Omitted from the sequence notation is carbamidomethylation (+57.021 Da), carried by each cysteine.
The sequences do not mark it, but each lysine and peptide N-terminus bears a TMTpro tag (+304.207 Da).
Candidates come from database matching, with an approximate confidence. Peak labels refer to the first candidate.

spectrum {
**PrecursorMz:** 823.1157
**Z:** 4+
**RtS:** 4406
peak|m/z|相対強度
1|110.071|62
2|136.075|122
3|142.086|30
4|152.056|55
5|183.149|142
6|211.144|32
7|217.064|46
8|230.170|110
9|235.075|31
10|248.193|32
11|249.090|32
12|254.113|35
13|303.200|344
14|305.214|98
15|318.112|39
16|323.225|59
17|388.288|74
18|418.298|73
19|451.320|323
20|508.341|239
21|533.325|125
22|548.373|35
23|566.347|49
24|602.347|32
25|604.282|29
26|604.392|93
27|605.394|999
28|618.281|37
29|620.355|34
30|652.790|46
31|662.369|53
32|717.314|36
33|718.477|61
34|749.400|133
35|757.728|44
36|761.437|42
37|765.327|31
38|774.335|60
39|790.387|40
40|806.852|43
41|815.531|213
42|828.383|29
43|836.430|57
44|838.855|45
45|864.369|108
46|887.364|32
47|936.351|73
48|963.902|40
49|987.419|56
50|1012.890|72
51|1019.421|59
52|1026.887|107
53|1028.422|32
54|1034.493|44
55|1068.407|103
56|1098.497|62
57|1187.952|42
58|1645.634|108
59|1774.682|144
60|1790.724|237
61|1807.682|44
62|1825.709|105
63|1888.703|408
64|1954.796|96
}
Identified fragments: 451.32: y1, 508.34: y2, 605.39: y3, 303.20: y3^2+, 718.48: y4, 815.53: y5, 418.30: b1, 533.33: b2, 620.36: b3, 836.43: b5, 1098.50: b7, 618.28: b8^2+, 1645.63: b11, 1774.68: b12, 1026.89: b14^2+, 602.35: b3-H2O, 1034.49: b7-CH4SO, 652.79: b9-H3PO4^2+, 717.31: b10-H3PO4^2+, 774.34: b11-H3PO4^2+, 838.86: b12-H3PO4^2+, 1825.71: b13-CH4SO, 936.35: b13-H2O^2+, 1954.80: b14-H3PO4, 1028.42: b15-H3PO4^2+, 1068.41: b15-H2O^2+, 183.15: internal-PL-CO, 211.14: internal-PL, 217.06: internal-M[Oxidation]S-H2O, 235.08: internal-M[Oxidation]S, 249.09: internal-TM[Oxidation], 110.07: imm. H, 136.08: imm. Y, 305.21: whole tag
Hits:
1) LDSSEM[Oxidation]DHS[Phospho]ENEDYTM[Oxidation]SSPLPGK (0.98)
Mods: oxidation on M6, phosphorylation on S9 and oxidation on M16; Monoisotopic mass: 3288.4337 Da; Protein's organism: Mus musculus; Neutral mass: 3288.434 Da

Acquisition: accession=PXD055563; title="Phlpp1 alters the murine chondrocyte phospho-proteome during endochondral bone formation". The sample was taken from Mus musculus. The sample: material: chondrocytes; extract: phosphopeptide enriched (Fe-NTA); fraction: 04. Protease for the digest: trypsin. Which instrument? Orbitrap Fusion Lumos.